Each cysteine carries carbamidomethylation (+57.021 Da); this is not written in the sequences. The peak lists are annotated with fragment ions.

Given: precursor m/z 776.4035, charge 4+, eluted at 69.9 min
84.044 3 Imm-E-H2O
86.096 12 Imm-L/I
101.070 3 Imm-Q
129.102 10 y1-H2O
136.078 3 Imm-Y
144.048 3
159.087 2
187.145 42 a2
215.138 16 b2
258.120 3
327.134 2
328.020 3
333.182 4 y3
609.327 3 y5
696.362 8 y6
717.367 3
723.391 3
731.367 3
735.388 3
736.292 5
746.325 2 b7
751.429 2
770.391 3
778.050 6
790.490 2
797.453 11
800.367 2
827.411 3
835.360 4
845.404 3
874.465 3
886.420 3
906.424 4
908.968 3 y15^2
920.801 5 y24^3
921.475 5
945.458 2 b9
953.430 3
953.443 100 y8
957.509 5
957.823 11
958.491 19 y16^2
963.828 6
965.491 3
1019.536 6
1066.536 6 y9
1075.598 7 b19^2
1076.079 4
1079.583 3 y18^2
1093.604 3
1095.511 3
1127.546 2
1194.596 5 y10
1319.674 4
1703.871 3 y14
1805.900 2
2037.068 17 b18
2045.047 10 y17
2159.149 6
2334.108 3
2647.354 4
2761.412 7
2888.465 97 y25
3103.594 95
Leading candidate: TLQNSSDAKIEVIRQPQQLPCSYIDAK
Probability correct: 50%
Other contenders: TLQDSSNAKIEVIRQPQQLPCSYIDAK 50%
Neutral mass: 3101.585 Da

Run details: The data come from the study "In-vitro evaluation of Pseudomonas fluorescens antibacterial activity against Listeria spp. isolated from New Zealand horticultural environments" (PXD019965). organism=Pseudomonas fluorescens. Recorded for this sample: material: cells; medium: BHI broth; time: 24 h growth; extract: whole-cell lysate, tryptic digest. Enzyme: trypsin. The peptides were measured on TripleTOF 6600.